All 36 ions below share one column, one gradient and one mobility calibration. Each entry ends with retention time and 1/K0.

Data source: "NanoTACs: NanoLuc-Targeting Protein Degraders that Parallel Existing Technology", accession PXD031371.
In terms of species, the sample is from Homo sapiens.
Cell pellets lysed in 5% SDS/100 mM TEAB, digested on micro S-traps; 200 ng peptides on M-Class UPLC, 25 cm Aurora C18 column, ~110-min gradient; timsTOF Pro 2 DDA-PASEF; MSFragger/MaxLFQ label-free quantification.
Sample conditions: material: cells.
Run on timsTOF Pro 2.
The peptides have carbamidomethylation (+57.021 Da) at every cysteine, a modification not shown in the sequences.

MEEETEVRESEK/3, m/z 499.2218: 33.9 min, 1/K0 0.778
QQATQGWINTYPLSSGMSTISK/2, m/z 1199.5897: 93.7 min, 1/K0 1.261
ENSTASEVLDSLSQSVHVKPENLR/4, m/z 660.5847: 91.8 min, 1/K0 0.889
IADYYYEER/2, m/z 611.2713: 52.9 min, 1/K0 0.912
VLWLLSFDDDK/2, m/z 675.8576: 106.0 min, 1/K0 0.962
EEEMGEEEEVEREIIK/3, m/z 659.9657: 76.1 min, 1/K0 0.905
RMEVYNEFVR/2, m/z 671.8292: 60.7 min, 1/K0 0.940
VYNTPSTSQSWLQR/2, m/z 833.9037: 65.5 min, 1/K0 1.034
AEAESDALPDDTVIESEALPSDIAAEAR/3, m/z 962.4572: 98.7 min, 1/K0 1.018
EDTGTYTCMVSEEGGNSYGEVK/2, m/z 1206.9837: 71.5 min, 1/K0 1.188
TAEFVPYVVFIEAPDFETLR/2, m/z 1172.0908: 114.3 min, 1/K0 1.228
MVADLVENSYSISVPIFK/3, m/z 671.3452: 105.5 min, 1/K0 0.919
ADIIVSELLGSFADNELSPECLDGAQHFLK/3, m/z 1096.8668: 113.5 min, 1/K0 1.126
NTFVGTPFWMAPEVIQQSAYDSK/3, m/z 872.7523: 108.6 min, 1/K0 0.958
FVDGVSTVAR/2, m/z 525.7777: 50.6 min, 1/K0 0.828
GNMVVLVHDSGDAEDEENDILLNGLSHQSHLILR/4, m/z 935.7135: 98.0 min, 1/K0 1.091
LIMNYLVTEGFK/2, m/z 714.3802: 96.6 min, 1/K0 0.969
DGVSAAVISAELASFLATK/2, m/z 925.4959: 114.9 min, 1/K0 1.130
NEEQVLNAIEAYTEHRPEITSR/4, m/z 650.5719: 92.6 min, 1/K0 0.869
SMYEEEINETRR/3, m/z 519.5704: 47.1 min, 1/K0 0.784
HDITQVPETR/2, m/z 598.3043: 38.5 min, 1/K0 0.879
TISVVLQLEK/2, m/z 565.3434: 78.7 min, 1/K0 0.855
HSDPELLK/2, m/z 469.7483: 33.8 min, 1/K0 0.854
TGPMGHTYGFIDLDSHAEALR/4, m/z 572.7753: 83.0 min, 1/K0 0.871
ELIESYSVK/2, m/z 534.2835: 56.8 min, 1/K0 0.825
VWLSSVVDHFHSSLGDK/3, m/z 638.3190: 89.5 min, 1/K0 0.872
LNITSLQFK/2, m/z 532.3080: 79.8 min, 1/K0 0.823
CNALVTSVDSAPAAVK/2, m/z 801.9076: 66.1 min, 1/K0 1.006
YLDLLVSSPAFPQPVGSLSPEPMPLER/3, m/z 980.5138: 110.5 min, 1/K0 1.003
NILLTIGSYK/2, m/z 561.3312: 83.4 min, 1/K0 0.889
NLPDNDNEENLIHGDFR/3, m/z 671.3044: 72.7 min, 1/K0 0.892
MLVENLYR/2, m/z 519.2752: 67.9 min, 1/K0 0.868
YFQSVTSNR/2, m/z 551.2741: 41.0 min, 1/K0 0.853
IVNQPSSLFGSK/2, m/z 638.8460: 61.7 min, 1/K0 0.902
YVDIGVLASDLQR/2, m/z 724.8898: 93.9 min, 1/K0 0.994
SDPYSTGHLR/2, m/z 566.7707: 34.9 min, 1/K0 0.873